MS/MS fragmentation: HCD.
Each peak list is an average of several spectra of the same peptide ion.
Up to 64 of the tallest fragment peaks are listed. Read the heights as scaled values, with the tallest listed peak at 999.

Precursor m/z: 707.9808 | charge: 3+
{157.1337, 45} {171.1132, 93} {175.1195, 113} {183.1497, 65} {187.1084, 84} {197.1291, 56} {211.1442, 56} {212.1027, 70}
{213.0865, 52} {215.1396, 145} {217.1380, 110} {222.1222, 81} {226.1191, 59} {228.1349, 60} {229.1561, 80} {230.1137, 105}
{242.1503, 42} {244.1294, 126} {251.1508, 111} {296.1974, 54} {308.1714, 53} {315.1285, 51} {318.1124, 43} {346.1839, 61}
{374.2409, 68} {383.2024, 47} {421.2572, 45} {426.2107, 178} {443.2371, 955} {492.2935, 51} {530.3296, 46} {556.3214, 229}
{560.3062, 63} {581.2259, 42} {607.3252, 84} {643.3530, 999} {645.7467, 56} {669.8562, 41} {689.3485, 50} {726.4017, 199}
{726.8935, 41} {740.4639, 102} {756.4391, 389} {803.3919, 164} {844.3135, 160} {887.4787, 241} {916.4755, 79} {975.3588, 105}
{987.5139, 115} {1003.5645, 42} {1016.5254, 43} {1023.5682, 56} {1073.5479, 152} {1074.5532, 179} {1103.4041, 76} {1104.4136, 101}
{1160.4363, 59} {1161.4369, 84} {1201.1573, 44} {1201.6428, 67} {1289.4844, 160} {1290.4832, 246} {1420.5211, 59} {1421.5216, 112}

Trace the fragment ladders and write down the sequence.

The precursor's neutral mass is 2120.921 Da, given m/z 707.9808 and charge 3+.

We read the y series from the C-terminus, starting from water plus a proton (19.018):
y1 175.1195: +156.1017 = R
y3 346.1839: +171.0644 = a mass that would fit G + N
y4 443.2371: +97.0532 = P
y5 556.3214: +113.0843 = L/I
y6 643.3530: +87.0316 = S
y7 756.4391: +113.0861 = L/I
y8 887.4787: +131.0396 = M
y9 1016.5254: +129.0467 = E
y10 1073.5479: +57.0225 = G
Subtracting the last y ion from MH+: 1048.38 = residues not identified by this step

b ladder from the N-terminus, baseline proton = 1.007:
b2 251.1508: +250.1435 = a mass that would fit H + L/I
b3 308.1714: +57.0206 = G
b4 421.2572: +113.0858 = L/I
b5 492.2935: +71.0363 = A
b6 607.3252: +115.0317 = D

Given the precursor mass, the b ion at 607.3252 and the y ion at 1073.5479 break bonds that are 442.06 apart: residues not identified by this step

The steps fix {250.1435}GLAD{442.06}GEMLSLP{171.0644}R, where a mass stands for residues that they leave open. Leu and Ile weigh the same, so both are written L.

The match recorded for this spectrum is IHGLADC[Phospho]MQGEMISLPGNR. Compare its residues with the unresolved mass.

250.1435 = IH (calculated 250.143)
442.06 = C[Phospho]MQ (calculated 442.075)
171.0644 = GN (calculated 171.064)
The whole peptide comes to 2120.921 Da, against 2120.921 measured.

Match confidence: 99%
Marked peaks:
643.35,y6
443.24,y4
756.44,y7
887.48,y8
556.32,y5
1074.55,y10 isotope
426.21,y4-NH3
1073.55,y10
175.12,y1
251.15,b2
171.11,internal-GL
607.33,b6
222.12,y4++
183.15,internal-LP-CO
346.18,y3
211.14,internal-LP
308.17,b3
492.29,b5
315.13,internal-QGE
421.26,b4
318.11,internal-GEM
1016.53,y9
242.15,internal-GLA